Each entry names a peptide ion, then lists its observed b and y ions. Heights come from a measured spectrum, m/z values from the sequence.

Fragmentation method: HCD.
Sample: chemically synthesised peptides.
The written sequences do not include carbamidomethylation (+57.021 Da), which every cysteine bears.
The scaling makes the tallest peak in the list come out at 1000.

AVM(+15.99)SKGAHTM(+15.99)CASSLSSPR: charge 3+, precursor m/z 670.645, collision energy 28
171.113[359] <b2>
175.119[35] <y1>
318.148[361] <b3>
359.204[136] <y3>
405.180[49] <b4>
446.236[247] <y4>
450.224[163] <b9(2+)>
523.742[157] <b10(2+)>
556.247[149] <y10(2+)>
559.320[176] <y5>
603.757[168] <b11(2+)>
606.771[290] <y11(2+)>
639.275[317] <b12(2+)>
646.352[272] <y6>
675.300[223] <y12(2+)>
682.791[113] <b13(2+)>
733.384[549] <y7>
739.330[635] <y14(2+)>
798.393[253] <b8>
803.377[240] <y15(2+)>
804.421[263] <y8>
846.893[1000] <y16(2+)>
869.881[65] <b17(2+)>
920.411[909] <y17(2+)>
964.452[342] <y9>

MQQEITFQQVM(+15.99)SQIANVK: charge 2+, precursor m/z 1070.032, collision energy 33
147.113[166] <y1>
246.181[190] <y2>
260.106[746] <b2>
360.224[373] <y3>
388.165[608] <b3>
431.261[713] <y4>
517.208[1000] <b4>
544.345[356] <y5>
630.292[193] <b5>
672.404[155] <y6>
731.339[141] <b6>
759.436[423] <y7>
878.408[102] <b7>
906.471[500] <y8>
1005.540[394] <y9>
1133.598[272] <y10>
1261.657[256] <y11>
1408.725[276] <y12>
1509.773[283] <y13>
1622.857[34] <y14>

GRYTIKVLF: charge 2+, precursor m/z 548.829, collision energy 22
166.086[36] <y1>
214.130[18] <b2>
279.170[274] <y2>
360.214[30] <b6(2+)>
378.239[37] <y3>
409.748[302] <b7(2+)>
466.290[1000] <b8(2+)>
478.241[15] <b4>
506.334[24] <y4>
591.325[151] <b5>
719.420[200] <b6>
818.488[255] <b7>
931.572[15] <b8>

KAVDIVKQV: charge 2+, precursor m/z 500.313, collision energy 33
118.086[125] <y1>
200.139[215] <b2>
246.145[442] <y2>
299.208[268] <b3>
374.240[611] <y3>
377.745[35] <b7(2+)>
414.235[364] <b4>
441.774[336] <b8(2+)>
473.308[198] <y4>
527.319[587] <b5>
586.392[78] <y5>
626.387[1000] <b6>
701.419[216] <y6>
754.482[760] <b7>
800.488[221] <y7>
871.525[190] <y8>
882.541[37] <b8>

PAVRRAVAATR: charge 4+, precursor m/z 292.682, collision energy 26
169.097[4] <b2>
175.119[46] <y1>
217.806[6] <b6(3+)>
250.829[14] <b7(3+)>
274.508[9] <b8(3+)>
276.167[80] <y2>
290.688[5] <b5(2+)>
326.206[17] <b6(2+)>
331.870[14] <b10(3+)>
333.877[75] <y9(3+)>
347.204[76] <y3>
357.556[1000] <y10(3+)>
372.727[10] <y7(2+)>
375.740[32] <b7(2+)>
411.259[44] <b8(2+)>
418.241[78] <y4>
446.777[6] <b9(2+)>
517.309[12] <y5>
588.346[13] <y6>

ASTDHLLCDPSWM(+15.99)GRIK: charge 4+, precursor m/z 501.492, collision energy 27
147.113[35] <y1>
159.076[156] <b2>
260.197[9] <y2>
310.681[7] <y5(2+)>
330.845[44] <y8(3+)>
369.187[4] <y9(3+)>
369.693[8] <b7(2+)>
403.721[46] <y6(2+)>
422.530[15] <y10(3+)>
447.237[31] <y7(2+)>
449.708[7] <b8(2+)>
460.225[6] <y11(3+)>
473.319[71] <y4>
495.763[1000] <y8(2+)>
507.221[22] <b9(2+)>
512.210[19] <b5>
543.606[111] <y13(3+)>
553.277[78] <y9(2+)>
581.948[58] <y14(3+)>
615.631[606] <y15(3+)>
619.619[16] <b16(3+)>
620.355[82] <y5>
625.294[32] <b6>
633.292[304] <y10(2+)>
644.642[704] <y16(3+)>
689.834[101] <y11(2+)>
738.378[34] <b7>
746.376[70] <y12(2+)>
806.434[49] <y6>
814.905[22] <y13(2+)>
872.419[13] <y14(2+)>
893.466[21] <y7>
898.409[7] <b8>
990.519[27] <y8>
1013.436[10] <b9>

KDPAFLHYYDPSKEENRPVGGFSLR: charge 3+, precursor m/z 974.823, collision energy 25
175.119[46] <y1>
244.129[43] <b2>
412.219[14] <b4>
551.809[39] <y10(2+)>
559.287[40] <b5>
616.331[27] <y11(2+)>
672.372[96] <b6>
809.430[63] <b7>
836.942[732] <y15(2+)>
894.455[1000] <y16(2+)>
910.928[14] <b15(2+)>
972.494[53] <b8>
1046.000[22] <b17(2+)>
1057.519[135] <y18(2+)>
1126.048[188] <y19(2+)>
1135.557[15] <b9>
1182.590[68] <y20(2+)>
1250.584[162] <b10>
1256.124[38] <y21(2+)>
1340.169[37] <y23(2+)>
1374.674[22] <b24(2+)>

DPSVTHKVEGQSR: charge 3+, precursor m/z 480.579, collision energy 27
175.119[10] <y1>
213.087[123] <b2>
262.151[13] <y2>
288.640[4] <y5(2+)>
300.119[95] <b3>
319.151[1] <b6(2+)>
338.175[23] <y6(2+)>
383.198[33] <b7(2+)>
390.210[13] <y3>
399.187[13] <b4>
402.222[101] <y7(2+)>
432.732[54] <b8(2+)>
447.231[161] <y4>
470.752[183] <y8(2+)>
497.254[29] <b9(2+)>
500.235[18] <b5>
521.275[589] <y9(2+)>
525.764[2] <b10(2+)>
570.810[304] <y10(2+)>
576.274[258] <y5>
614.326[1000] <y11(2+)>
637.294[10] <b6>
662.852[67] <y12(2+)>
675.342[186] <y6>
765.389[19] <b7>
803.437[68] <y7>
864.457[2] <b8>
940.496[8] <y8>
1041.544[5] <y9>

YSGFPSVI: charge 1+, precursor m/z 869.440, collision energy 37
132.102[175] <y1>
231.170[1000] <y2>
251.103[762] <b2>
308.124[622] <b3>
318.202[178] <y3>
415.255[951] <y4>
455.193[72] <b4>
562.324[39] <y5>

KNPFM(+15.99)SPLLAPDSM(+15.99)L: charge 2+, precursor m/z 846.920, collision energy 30
132.102[3] <y1>
243.145[38] <b2>
279.137[153] <y2>
340.198[4] <b3>
366.169[144] <y3>
466.239[8] <b8(2+)>
481.196[21] <y4>
487.266[19] <b4>
522.781[18] <b9(2+)>
558.299[38] <b10(2+)>
578.249[1000] <y5>
606.826[5] <b11(2+)>
634.302[44] <b5>
649.286[300] <y6>
707.855[19] <b13(2+)>
721.334[57] <b6>
762.370[17] <y7>
781.373[14] <b14(2+)>
875.454[3] <y8>
931.471[81] <b8>
972.507[25] <y9>
1044.555[192] <b9>
1059.539[11] <y10>
1115.592[494] <b10>
1327.672[22] <b12>
1414.703[13] <b13>

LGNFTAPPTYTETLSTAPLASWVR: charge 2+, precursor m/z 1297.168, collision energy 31
175.119[177] <y1>
274.187[73] <y2>
285.156[33] <b3>
432.224[23] <b4>
460.267[113] <y3>
547.299[257] <y4>
604.309[34] <b6>
618.336[180] <y5>
701.362[669] <b7>
731.420[25] <y6>
798.414[42] <b8>
828.473[884] <y7>
899.510[354] <y8>
946.991[83] <y17(2+)>
1000.557[226] <y9>
1062.526[49] <b10>
1087.589[511] <y10>
1163.573[28] <b11>
1200.674[193] <y11>
1292.616[48] <b12>
1301.721[262] <y12>
1430.764[211] <y13>
1506.747[28] <b14>
1531.812[369] <y14>
1694.875[121] <y15>
1765.864[30] <b17>
1795.922[88] <y16>
1892.975[1000] <y17>

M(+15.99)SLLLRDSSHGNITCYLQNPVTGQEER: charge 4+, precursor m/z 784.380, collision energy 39
175.119[640] <y1>
235.075[60] <b2>
304.162[235] <y2>
348.159[90] <b3>
433.204[107] <y3>
458.230[122] <y8(2+)>
561.263[59] <y4>
578.793[72] <b10(2+)>
607.303[56] <b11(2+)>
618.284[354] <y5>
664.325[631] <b12(2+)>
719.332[1000] <y6>
720.867[221] <b13(2+)>
771.391[219] <b14(2+)>
818.400[243] <y7>
851.406[160] <b15(2+)>
901.439[92] <b24(3+)>
915.453[820] <y8>
932.938[138] <b16(2+)>
989.968[60] <y17(2+)>
1019.519[80] <b9>
1029.496[233] <y9>
1157.555[100] <y10>